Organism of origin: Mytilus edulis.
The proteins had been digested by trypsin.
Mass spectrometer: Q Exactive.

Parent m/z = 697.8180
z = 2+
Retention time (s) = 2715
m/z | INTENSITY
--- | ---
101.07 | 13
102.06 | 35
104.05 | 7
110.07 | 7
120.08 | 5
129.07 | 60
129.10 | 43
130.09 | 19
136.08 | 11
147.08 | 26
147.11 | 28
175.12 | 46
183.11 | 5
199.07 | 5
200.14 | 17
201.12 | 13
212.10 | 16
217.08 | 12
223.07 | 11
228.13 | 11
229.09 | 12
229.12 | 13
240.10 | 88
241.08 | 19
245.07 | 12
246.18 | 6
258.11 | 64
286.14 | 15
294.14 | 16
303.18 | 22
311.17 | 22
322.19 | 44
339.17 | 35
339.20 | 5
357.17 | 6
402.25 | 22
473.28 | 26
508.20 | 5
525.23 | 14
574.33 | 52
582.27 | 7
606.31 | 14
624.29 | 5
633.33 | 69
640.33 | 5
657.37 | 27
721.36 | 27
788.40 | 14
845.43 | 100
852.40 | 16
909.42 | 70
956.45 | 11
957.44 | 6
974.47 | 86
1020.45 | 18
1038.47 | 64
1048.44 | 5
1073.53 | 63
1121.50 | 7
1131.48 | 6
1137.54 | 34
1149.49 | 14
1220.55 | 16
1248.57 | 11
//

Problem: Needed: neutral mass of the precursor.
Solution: 1393.621 Da = 2 × (m/z − 1.00728).

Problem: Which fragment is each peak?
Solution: 175.12 is y1+ +R; 303.18 is y2+ +Q; 402.25 is y3+ +V; 473.28 is y4+ +A; 574.33 is y5+ +T; 721.36 is y6+ +M[Oxidation]; 852.40 is y7+ +M; 909.42 is y8+ +G; 1038.47 is y9+ +E; 1137.54 is y10+ +V; 258.11 is b2+ +EQ; 357.17 is b3+ +V; 657.37 is y6-CH4SO+; 788.40 is y7-CH4SO+; 845.43 is y8-CH4SO+; 974.47 is y9-CH4SO+; 1020.45 is y9-H2O+; 1073.53 is y10-CH4SO+; 1248.57 is y11-NH3+; 624.29 is y11-H2O++; 240.10 is b2-H2O+; 241.08 is b2-NH3+; 339.17 is b3-H2O+; 525.23 is b5-H2O+; 102.06 is a1+; 200.14 is int QV-CO; 201.12 is int VE-CO; 228.13 is int QV; 229.12 is int VE; 101.07 is imm(Q); 104.05 is imm(M)

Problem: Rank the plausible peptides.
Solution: {"EQVEGMM[Oxidation]TAVQR": "probable, 90%"}

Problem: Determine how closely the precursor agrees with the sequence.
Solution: m/z (calc) = 697.8238; error = -8.3 ppm.

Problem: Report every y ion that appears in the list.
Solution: y1, y2, y3, y4, y5, y6, y7, y8, y9 and y10.